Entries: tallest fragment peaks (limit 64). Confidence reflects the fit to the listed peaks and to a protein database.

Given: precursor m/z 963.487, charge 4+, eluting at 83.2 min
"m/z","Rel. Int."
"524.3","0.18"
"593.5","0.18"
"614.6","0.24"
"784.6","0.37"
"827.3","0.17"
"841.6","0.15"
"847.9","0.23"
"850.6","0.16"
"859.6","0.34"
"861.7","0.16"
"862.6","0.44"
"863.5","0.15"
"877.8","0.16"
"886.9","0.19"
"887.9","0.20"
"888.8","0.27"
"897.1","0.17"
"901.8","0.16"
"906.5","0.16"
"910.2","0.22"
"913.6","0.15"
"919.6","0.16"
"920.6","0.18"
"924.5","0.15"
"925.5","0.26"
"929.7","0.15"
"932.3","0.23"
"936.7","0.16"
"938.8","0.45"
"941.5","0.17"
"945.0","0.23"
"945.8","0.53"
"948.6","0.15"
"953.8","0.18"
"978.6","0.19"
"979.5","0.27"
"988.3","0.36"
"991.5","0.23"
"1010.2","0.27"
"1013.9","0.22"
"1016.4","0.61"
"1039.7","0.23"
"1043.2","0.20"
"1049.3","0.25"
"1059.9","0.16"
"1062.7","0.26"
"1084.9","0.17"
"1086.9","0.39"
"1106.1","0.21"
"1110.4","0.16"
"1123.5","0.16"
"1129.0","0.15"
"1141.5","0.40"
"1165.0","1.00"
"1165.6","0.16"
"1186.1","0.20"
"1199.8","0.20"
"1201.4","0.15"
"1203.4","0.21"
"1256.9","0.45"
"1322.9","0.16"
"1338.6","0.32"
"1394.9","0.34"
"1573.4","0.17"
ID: VVELAHFHGVSVEAELGTVGGQEDDVIAEGVIYADPK with an M+1 precursor
Match probability: 90%
PTMs: none; Bonds covered: 9 of 36; Organism: Bacillus subtilis; Neutral mass: 3849.919 Da (M+1 peak); Stretches of unproven order: V1-E15, L16-G20, G21-V26, G30-V31, Y33-D35, P36-K37
Fragment assignments:
ion	m/z
y5	593.5
y8	862.6
y9	991.5
y10	1062.7
y17++	910.2
y22++	1123.5
b26++	1338.6
b27++	1394.9
b31+++	1049.3
b32+++	1086.9
b35+++	1203.4
b16++ or b25+++	859.6
b18-H2O++ or y18-H2O++	929.7
y18++ or b18++	938.8
y19++ or b19++	988.3
b34+++ or b23-H2O++	1165.0
y8 M+1	863.5

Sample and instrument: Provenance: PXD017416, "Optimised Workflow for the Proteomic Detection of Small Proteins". Organism(s): Bacillus subtilis subsp. subtilis str. 168. It compares small protein enrichment on small-pore solid phase material, alternative proteases to trypsin (Lys-C, Arg-C, chymotrypsin) and a proteogenomic search database, and applies the protocol to cells grown under 14 conditions. Sample conditions: strain: 168 trp+; material: cells (intracellular proteins); extract: Lys-C digest; method: LTQ Orbitrap Elite, CID. Proteins were subjected to digestion with trypsin. Fragmentation method: CID. MS2 resolution: low (0.5 m/z tolerance).